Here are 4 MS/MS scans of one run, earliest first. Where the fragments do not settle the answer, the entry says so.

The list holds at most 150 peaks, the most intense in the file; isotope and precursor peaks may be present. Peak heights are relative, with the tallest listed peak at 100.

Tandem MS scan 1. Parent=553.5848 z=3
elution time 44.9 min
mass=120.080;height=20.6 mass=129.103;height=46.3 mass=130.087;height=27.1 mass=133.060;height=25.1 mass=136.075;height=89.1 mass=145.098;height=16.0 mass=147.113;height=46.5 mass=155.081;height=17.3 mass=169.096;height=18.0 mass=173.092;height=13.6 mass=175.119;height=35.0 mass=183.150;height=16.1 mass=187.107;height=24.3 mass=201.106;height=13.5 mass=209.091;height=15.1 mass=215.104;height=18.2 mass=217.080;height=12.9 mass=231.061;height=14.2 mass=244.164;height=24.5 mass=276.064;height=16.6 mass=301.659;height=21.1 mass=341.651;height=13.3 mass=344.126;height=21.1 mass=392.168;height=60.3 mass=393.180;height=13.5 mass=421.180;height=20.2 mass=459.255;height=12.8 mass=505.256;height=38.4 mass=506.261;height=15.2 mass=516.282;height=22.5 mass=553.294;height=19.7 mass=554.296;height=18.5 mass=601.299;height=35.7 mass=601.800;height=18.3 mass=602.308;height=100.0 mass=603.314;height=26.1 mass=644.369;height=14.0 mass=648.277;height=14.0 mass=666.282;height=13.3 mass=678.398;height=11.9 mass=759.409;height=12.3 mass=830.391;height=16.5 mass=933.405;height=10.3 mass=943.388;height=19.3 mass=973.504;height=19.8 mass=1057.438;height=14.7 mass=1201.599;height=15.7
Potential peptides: no peptide assigned

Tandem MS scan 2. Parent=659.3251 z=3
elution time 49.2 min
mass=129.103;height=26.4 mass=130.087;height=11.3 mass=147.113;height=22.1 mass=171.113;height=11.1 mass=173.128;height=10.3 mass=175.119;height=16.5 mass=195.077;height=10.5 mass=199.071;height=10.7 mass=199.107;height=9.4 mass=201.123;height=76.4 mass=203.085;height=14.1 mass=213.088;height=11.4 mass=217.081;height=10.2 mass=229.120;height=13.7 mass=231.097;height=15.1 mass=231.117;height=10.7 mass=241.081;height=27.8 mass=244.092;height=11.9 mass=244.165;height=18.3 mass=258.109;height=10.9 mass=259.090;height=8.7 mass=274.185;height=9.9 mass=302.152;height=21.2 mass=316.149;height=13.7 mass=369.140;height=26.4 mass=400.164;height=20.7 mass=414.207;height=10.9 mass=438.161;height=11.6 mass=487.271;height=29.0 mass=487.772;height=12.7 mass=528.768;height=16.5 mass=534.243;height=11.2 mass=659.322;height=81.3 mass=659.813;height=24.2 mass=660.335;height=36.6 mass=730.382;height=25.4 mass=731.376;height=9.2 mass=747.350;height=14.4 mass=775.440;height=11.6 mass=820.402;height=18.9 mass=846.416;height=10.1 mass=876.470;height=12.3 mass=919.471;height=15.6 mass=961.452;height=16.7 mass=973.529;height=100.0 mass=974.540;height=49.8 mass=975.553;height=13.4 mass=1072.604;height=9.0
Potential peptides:
* EEQSEVMAVPTSQTSKPK (90%)
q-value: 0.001
Annotated peaks:
973.529  y9
659.322  prec+++
974.540  y9 isotope
487.271  y9++
241.081  b2-H2O
129.103  y1-H2O
369.140  b3-H2O
147.113  y1
302.152  int. VMA
244.165  y2
231.097  a2
316.149  int. SEV
487.772  y9++ isotope
876.470  y8
775.440  y7
130.087  y1-NH3
1072.604  y10
259.090  b2
Likely interfering peptide: DIQDVNVEEEK [z=2] - b2 229.120, y4 534.243, y6 747.350, y7 846.416, y8 961.452

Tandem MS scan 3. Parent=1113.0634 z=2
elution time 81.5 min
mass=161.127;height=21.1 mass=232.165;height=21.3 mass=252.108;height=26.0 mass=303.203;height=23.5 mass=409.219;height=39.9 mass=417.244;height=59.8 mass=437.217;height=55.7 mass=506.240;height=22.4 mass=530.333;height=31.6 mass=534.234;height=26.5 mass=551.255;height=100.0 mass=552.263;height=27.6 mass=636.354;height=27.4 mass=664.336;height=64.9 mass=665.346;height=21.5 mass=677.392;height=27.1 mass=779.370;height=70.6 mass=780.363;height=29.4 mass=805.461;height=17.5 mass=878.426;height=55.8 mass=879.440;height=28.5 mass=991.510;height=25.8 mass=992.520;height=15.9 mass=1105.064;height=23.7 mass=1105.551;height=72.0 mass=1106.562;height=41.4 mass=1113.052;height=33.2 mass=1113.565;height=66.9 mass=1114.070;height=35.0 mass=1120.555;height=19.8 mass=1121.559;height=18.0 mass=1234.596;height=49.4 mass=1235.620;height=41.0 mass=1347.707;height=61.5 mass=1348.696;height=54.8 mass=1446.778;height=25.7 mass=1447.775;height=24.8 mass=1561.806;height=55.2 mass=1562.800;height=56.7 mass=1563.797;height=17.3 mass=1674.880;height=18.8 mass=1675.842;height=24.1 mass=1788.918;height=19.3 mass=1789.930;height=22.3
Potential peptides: unknown

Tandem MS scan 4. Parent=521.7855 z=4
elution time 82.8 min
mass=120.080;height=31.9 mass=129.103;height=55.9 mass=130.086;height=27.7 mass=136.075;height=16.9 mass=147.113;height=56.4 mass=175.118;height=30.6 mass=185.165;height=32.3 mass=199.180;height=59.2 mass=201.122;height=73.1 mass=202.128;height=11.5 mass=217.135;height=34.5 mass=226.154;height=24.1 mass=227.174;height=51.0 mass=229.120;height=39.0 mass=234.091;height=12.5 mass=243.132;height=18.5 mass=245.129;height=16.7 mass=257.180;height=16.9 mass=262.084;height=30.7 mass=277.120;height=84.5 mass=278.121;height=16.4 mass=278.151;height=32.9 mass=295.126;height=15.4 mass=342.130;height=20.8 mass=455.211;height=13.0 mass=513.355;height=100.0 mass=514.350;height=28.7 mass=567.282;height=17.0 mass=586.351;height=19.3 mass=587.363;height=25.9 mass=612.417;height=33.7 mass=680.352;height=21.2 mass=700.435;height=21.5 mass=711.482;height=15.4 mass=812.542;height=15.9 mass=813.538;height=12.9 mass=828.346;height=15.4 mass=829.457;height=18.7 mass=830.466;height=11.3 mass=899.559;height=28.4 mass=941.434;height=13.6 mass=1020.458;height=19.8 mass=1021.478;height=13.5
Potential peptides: unassigned

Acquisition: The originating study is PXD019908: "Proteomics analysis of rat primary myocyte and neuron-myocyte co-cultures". Sample: Rattus norvegicus. Conditions of this sample: material: neonatal cardiomyocyte and sympathetic neuron co-culture cells; treatment: co-culture with sympathetic stellate neurons. Proteins were digested with trypsin. For these measurements the instrument was Q Exactive.